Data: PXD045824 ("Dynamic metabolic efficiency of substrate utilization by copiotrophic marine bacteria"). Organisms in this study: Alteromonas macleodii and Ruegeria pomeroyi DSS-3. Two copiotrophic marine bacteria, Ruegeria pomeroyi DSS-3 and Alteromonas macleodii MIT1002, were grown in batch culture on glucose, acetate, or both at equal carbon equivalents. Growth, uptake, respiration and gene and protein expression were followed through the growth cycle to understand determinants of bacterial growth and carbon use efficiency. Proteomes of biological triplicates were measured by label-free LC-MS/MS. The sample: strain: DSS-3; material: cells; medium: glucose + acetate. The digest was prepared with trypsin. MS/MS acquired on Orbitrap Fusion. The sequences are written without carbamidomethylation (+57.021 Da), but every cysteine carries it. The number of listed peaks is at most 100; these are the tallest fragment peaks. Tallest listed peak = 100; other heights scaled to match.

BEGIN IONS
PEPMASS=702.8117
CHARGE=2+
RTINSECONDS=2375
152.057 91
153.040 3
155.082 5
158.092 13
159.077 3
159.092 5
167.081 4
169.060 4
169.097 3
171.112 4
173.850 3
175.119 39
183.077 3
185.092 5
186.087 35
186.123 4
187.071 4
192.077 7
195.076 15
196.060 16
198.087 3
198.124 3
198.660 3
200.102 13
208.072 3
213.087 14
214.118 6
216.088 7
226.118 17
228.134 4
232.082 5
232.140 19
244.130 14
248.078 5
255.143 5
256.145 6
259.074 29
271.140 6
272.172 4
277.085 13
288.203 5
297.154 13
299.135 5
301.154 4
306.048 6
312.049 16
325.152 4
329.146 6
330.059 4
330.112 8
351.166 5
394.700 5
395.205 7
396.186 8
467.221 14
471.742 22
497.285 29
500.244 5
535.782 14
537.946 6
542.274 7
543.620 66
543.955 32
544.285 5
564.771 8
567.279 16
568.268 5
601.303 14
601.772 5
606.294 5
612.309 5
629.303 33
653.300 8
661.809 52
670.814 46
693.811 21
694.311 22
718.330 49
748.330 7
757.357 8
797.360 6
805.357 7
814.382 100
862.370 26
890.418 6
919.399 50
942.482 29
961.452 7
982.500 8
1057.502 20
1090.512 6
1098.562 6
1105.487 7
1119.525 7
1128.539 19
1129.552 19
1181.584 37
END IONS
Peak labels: y_1 = 175.119; y_2 = 232.140; y_3 = 395.205; y_4 = 542.274; y_5 = 629.303; y_6 = 757.357; y_7 = 814.382; y_8 = 942.482; y_8++ = 471.742; y_9 = 1057.502; y_10 = 1128.539; y_10++ = 564.771; b_2 = 277.085; y_1-NH3 = 158.092; y_7-NH3 = 797.360; b_2-CH4SO = 213.087; b_2-H2O = 259.074; b_3-H2O = 330.112; prec-CH4SO++ = 670.814; prec-H2O++ = 693.811; prec-H2O++ M+1 = 694.311; y_10 M+1 = 1129.552
Match: EM[Oxidation]ADKGQSFYGR (0.99)
Molecular formula: C59H89N17O21S; Precursor error: -3.6 ppm; Intensity explained: 36%; Bond coverage: 10 of 11; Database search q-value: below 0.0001; Protein match: Fatty oxidation complex, alpha subunit (fabJ-1, Q5LPC8); Position in protein: 713-724; Taxon: Ruegeria pomeroyi; Measured neutral mass: 1403.609 Da